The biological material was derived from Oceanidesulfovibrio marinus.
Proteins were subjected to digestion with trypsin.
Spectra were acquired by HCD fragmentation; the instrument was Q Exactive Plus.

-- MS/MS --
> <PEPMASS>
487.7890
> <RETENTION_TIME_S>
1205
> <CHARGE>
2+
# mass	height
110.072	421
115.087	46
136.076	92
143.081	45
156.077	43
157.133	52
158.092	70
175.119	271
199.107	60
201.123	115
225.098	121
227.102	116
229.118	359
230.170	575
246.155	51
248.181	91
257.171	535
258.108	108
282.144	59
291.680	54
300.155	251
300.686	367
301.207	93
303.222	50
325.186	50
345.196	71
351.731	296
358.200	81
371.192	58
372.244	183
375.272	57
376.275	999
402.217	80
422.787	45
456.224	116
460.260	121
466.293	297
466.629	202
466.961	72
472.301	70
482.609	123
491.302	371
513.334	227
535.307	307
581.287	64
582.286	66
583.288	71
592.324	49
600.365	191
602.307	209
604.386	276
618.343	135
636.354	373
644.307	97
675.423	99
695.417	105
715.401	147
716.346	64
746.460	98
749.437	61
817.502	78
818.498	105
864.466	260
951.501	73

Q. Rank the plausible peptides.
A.
- LDAALDK[TMT6plex] [99%]

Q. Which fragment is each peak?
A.
376.28 y1
230.17 cleaved tag
491.30 y2
229.12 b2
604.39 y3
300.16 b3
201.12 a2
258.11 internal DAA
675.42 y4
746.46 y5
581.29 b6-H2O
282.14 b3-H2O
371.19 b4

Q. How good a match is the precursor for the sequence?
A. Calculated m/z: 487.7896; error: -1.3 ppm.

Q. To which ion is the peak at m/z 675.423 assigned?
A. It is y4 at m/z 675.423: the last 4 residues (ALDK), charge 1+.

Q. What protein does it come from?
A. Uncharacterized protein (E8L03_02615, A0ABX6NE63), residues 171 to 177 (shared; other genes: 1).